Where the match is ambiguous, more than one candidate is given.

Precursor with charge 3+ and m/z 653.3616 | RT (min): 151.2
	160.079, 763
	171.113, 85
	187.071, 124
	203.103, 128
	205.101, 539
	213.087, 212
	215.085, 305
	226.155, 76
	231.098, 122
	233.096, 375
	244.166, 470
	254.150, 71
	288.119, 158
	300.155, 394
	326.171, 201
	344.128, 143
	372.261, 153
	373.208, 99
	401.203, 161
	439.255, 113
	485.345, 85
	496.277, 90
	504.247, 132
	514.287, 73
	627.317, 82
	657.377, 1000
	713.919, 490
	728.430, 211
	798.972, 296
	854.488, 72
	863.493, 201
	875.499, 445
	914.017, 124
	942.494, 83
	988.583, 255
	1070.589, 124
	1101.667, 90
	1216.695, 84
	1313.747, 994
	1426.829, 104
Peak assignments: y11^2 (657.377), y11 (1313.747), a2 (205.101), y12^2 (713.919), y2 (244.166), y7 (875.499), int(EGI) (300.155), b2 (233.096), b2-18 (215.085), y14^2 (798.972), y8 (988.583), int(PD) (213.087), y6 (728.430), y15^2 (863.493), int(LPD) (326.171), int(TEGI) (401.203), int(TEG) (288.119), y3 (372.261), b3-18 (344.128), int(LFNE) (504.247), int(TE-28) (203.103), y16^2 (914.017), int(EG) (187.071), int(TE) (231.098), int(ILPD) (439.255), y12 (1426.829), y9 (1101.667), y4 (485.345), int(GI) (171.113), y10 (1216.695), b6-18 (627.317), y2-18 (226.155), y15-18^2 (854.488)
Peptide call: MTEGILPDILFNELKPK (99%)
Modifications: none | Formula: C90H148N20O26S | Calculated monoisotopic mass: 1957.0594 Da | Error: +1.8 ppm | Share of listed intensity explained: 87% | Backbone bonds with an ion: 13 of 16 | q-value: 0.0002 | Species: Drosophila melanogaster | Measured neutral mass: 1957.063 Da | Order not fixed by the main ion series: G4-I5, N12-E13, P16-K17

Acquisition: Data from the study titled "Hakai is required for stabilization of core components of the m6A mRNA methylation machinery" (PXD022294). The sample was obtained from Drosophila melanogaster. Digested with trypsin. Note that the data were acquired on Q Exactive Plus with HCD fragmentation.